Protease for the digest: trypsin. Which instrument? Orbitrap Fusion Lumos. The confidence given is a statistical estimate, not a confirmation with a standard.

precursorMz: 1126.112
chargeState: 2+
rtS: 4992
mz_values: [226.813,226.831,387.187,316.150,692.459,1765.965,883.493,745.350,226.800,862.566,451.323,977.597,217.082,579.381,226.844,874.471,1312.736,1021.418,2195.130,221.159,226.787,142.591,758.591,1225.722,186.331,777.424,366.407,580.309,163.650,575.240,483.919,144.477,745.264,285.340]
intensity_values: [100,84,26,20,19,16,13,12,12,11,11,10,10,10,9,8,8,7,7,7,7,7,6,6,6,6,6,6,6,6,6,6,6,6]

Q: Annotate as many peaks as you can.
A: 217.082 (b2); 316.150 (b3); 387.187 (b4); 451.323 (y1); 579.381 (y2); 692.459 (y3); 862.566 (y5); 874.471 (y14-H2O++); 883.493 (y14++); 977.597 (y6); 1225.722 (y8); 1312.736 (y9); 1765.965 (y14)

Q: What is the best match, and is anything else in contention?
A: SEVAVPGIDASTFDGIIQK(+304.21)
ID confidence: firm, 99%

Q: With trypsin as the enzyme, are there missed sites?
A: None.

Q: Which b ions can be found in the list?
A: b2, b3 and b4.